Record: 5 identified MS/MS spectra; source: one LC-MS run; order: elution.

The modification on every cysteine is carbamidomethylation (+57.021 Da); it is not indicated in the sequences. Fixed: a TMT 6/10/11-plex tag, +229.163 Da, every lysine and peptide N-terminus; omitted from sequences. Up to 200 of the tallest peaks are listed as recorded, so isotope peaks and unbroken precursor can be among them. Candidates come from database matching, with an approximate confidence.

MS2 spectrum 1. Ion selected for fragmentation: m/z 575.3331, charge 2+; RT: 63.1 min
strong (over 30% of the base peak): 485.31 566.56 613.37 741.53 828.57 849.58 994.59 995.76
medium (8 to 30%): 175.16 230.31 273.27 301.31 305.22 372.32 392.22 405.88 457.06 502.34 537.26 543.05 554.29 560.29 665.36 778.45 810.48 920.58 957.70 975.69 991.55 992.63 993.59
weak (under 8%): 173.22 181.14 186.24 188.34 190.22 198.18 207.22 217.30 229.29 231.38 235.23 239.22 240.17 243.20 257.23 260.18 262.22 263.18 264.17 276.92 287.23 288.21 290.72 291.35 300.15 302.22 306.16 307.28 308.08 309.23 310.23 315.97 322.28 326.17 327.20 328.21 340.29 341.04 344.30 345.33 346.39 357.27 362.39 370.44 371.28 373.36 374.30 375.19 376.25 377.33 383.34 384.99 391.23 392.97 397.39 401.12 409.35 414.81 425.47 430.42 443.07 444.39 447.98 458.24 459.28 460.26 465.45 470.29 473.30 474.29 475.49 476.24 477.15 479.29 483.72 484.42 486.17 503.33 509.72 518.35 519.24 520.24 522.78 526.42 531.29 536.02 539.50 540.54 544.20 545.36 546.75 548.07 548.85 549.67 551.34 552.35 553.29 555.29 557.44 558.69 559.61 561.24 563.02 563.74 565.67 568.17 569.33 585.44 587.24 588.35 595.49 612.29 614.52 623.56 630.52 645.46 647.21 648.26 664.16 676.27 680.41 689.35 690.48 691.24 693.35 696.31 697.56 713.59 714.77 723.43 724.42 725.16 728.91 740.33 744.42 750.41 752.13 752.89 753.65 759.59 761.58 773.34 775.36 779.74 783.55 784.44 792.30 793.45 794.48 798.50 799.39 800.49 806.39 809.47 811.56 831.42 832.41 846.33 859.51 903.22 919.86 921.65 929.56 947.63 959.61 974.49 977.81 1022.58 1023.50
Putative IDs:
* AALQQSFR, confident
Elemental formula: C48[13C]4H85N14[15N]O14
Theoretical neutral mass: 1148.6505 Da
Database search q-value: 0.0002
Assigned peaks: 175.16 (y1) | 273.27 (a1) | 301.31 (b1) | 305.22 (y2-NH3) | 322.28 (y2) | 344.30 (a2) | 372.32 (b2) | 373.36 (b2 isotope) | 392.22 (y3-NH3) | 409.35 (y3) | 485.31 (b3) | 486.17 (b3 isotope) | 537.26 (y4) | 566.56 (precursor-H2O²⁺) | 585.44 (a4) | 613.37 (b4) | 614.52 (b4 isotope) | 665.36 (y5) | 724.42 (b5-NH3) | 741.53 (b5) | 778.45 (y6) | 810.48 (b6-H2O) | 828.57 (b6) | 849.58 (y7) | 947.63 (a7) | 957.70 (b7-H2O) | 975.69 (b7)

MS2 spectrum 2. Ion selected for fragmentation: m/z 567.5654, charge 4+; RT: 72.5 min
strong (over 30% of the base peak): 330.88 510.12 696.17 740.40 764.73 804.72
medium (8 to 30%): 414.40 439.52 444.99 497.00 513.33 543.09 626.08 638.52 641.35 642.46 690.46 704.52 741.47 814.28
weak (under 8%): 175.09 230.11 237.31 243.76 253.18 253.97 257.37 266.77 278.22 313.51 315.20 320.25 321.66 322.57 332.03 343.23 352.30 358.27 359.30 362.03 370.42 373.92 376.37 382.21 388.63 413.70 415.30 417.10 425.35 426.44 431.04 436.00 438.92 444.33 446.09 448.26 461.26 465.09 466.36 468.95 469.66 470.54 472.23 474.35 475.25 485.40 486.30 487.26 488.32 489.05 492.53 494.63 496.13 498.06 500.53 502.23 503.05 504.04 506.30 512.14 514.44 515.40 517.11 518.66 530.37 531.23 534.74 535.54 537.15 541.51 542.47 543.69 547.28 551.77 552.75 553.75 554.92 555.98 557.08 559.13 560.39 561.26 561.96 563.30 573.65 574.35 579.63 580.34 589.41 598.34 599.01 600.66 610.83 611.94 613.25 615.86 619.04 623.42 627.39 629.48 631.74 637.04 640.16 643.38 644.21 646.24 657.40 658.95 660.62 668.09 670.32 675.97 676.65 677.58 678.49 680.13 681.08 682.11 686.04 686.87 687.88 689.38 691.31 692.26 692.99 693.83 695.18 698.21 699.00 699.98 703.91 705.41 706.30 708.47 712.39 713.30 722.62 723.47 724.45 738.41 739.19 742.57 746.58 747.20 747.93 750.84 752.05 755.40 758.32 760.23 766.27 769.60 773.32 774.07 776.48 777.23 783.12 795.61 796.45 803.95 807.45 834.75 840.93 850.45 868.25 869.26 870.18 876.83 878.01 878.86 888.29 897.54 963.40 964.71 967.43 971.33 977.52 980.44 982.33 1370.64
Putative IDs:
* IAVQVHDEEELDQKR, confident
Elemental formula: C92[13C]8H165N25[15N]2O32
Theoretical neutral mass: 2266.2323 Da
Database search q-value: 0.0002
Assigned peaks: 330.88 (y3²⁺) | 343.23 (b1) | 414.40 (b2) | 415.30 (b2 isotope) | 439.52 (b6²⁺) | 444.99 (y5²⁺) | 497.00 (b7²⁺) | 510.12 (y10³⁺) | 513.33 (b3) | 514.44 (b3 isotope) | 543.09 (y11³⁺) | 561.26 (b8²⁺) | 626.08 (b9²⁺) | 638.52 (y8²⁺) | 641.35 (b4) | 642.46 (b4 isotope) | 690.46 (b10²⁺) | 696.17 (y9²⁺) | 723.47 (b5-NH3) | 724.45 (b5-NH3 isotope) | 740.40 (b5) | 741.47 (b5 isotope) | 764.73 (y10²⁺) | 804.72 (b12²⁺) | 814.28 (y11²⁺)

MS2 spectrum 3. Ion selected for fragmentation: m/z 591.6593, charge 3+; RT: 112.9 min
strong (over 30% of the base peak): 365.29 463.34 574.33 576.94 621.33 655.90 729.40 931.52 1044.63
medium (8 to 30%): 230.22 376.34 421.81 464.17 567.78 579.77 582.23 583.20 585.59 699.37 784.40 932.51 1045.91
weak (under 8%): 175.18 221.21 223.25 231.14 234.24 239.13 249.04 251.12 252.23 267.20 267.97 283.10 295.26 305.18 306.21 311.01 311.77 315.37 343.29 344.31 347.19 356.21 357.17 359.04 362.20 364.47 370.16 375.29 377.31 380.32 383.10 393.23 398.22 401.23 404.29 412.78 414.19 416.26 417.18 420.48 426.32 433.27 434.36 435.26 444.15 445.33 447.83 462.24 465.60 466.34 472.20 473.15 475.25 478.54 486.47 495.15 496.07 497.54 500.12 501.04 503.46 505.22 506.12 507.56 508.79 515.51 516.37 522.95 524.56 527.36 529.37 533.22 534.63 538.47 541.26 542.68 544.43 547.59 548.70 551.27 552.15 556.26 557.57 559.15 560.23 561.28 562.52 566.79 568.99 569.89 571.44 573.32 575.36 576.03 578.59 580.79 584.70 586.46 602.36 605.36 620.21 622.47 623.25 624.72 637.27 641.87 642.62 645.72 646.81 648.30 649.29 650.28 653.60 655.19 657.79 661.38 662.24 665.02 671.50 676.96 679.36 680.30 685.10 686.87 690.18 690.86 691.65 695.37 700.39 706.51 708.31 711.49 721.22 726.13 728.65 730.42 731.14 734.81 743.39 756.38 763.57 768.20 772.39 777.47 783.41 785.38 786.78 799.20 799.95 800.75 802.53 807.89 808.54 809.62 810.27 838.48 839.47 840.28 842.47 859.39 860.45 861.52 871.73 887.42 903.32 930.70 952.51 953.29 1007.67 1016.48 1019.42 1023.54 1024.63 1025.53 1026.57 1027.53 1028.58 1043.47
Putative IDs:
* YLDYFLHESK, confident
Elemental formula: C79[13C]8H127N15[15N]2O22
Theoretical neutral mass: 1771.9551 Da
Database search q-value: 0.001
Assigned peaks: 365.29 (a1) | 376.34 (y1) | 377.31 (y1 isotope) | 393.23 (b1) | 421.81 (y5²⁺) | 445.33 (y2-H2O) | 463.34 (y2) | 464.17 (y2 isotope) | 567.78 (y7-H2O²⁺) | 574.33 (y3-H2O) | 576.94 (y7²⁺) | 582.23 (b7-H2O²⁺) | 585.59 (precursor-H2O³⁺) | 621.33 (b3) | 622.47 (b3 isotope) | 655.90 (b8²⁺) | 699.37 (b9²⁺) | 729.40 (y4) | 730.42 (y4 isotope) | 784.40 (b4) | 785.38 (b4 isotope) | 842.47 (y5) | 931.52 (b5) | 932.51 (b5 isotope) | 1026.57 (b6-H2O) | 1027.53 (b6-H2O isotope) | 1044.63 (b6)

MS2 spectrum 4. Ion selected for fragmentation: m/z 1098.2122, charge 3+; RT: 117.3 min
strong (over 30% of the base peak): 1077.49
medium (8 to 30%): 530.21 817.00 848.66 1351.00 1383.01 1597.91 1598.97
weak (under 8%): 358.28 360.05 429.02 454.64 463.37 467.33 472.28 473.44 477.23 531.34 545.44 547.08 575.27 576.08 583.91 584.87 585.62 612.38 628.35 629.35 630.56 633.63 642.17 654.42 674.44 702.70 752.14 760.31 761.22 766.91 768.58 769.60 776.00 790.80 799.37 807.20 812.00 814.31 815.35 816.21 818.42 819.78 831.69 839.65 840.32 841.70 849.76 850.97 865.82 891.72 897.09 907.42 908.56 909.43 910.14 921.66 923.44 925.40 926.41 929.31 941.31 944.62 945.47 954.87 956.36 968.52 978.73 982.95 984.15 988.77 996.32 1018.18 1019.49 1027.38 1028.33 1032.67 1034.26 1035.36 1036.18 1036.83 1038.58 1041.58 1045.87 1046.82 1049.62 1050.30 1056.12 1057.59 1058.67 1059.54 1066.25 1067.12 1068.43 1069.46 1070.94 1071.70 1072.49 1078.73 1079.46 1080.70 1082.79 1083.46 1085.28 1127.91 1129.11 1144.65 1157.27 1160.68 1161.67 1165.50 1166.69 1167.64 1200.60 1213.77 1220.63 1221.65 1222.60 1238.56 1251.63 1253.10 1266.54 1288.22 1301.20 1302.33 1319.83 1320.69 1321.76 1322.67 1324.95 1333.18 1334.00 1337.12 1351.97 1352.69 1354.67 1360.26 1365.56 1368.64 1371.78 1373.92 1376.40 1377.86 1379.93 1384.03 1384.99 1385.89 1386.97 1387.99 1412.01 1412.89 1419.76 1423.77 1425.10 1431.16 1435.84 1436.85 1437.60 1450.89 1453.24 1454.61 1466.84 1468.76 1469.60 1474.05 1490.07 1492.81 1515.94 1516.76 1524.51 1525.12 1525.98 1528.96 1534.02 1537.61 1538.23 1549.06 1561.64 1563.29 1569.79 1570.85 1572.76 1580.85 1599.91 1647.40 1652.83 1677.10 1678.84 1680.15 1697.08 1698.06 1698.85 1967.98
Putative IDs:
* QGDVPSMIYVYDVPAM[Oxidation]DQIPAERPEAR, fairly confident
Elemental formula: C141[13C]4H227N36[15N]O46S2
Theoretical neutral mass: 3291.6107 Da
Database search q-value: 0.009
Assigned peaks: 463.37 (y8²⁺) | 530.21 (b3) | 531.34 (b3 isotope) | 583.91 (y10²⁺) | 628.35 (y5) | 629.35 (b4) | 848.66 (y15²⁺) | 1597.91 (b12) | 1697.08 (b13) | 1698.06 (b13 isotope)

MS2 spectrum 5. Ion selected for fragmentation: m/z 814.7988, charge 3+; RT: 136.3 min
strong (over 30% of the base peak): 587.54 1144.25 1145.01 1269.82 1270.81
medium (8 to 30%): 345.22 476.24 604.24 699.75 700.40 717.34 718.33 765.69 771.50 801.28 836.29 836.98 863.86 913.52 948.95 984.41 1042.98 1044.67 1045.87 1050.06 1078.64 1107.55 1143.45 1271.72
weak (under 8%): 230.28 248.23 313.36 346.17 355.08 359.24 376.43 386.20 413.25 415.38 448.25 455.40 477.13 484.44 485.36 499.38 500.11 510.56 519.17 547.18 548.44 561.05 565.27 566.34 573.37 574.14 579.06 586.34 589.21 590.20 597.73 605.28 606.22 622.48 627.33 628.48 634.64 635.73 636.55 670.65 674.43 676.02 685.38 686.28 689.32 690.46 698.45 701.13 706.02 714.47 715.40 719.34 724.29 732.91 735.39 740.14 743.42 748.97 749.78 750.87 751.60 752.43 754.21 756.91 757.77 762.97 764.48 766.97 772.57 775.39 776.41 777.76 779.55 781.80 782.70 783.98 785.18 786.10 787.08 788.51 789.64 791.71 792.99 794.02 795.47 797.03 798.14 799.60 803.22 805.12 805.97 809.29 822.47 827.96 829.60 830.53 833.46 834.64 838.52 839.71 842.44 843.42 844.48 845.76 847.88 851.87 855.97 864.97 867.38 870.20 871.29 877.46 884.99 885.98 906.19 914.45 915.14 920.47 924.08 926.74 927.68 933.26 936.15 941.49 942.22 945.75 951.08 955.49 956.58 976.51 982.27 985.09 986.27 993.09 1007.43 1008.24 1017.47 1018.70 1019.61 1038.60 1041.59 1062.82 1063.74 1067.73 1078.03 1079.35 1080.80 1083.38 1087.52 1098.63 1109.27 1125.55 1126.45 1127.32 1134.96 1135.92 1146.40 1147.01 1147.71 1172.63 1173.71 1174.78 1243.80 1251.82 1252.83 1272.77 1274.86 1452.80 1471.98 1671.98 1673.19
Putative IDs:
* DMAGLVKPQMAAPLMAALR, confident
Elemental formula: C102[13C]8H190N26[15N]2O27S3
Theoretical neutral mass: 2441.3726 Da
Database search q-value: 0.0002
Assigned peaks: 345.22 (b1) | 413.25 (y4-NH3) | 476.24 (b2) | 477.13 (b2 isotope) | 547.18 (b3) | 604.24 (b4) | 605.28 (b4 isotope) | 717.34 (b5) | 718.33 (b5 isotope) | 765.69 (b10²⁺) | 771.50 (y7) | 772.57 (y7 isotope) | 788.51 (a6) | 801.28 (b11²⁺) | 836.29 (b12²⁺) | 842.44 (y8) | 863.86 (y14²⁺) | 913.52 (y9) | 914.45 (y9 isotope) | 941.49 (b14²⁺) | 948.95 (y16²⁺) | 984.41 (y17²⁺) | 1042.98 (b16²⁺) | 1044.67 (y10) | 1050.06 (y18²⁺) | 1078.03 (b17²⁺) | 1172.63 (y11) | 1173.71 (b7) | 1174.78 (b7 isotope) | 1269.82 (y12)

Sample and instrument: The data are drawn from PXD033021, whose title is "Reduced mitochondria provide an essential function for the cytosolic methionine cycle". Organism: Paratrimastix pyriformis. Sample conditions: material: cells; tmt channels: differential centrifugation subcellular fractions (LOPIT). Proteolysis: trypsin. How were the spectra acquired? On Orbitrap Fusion, using CID. Fragment masses are of low resolution, good to about 0.5 m/z.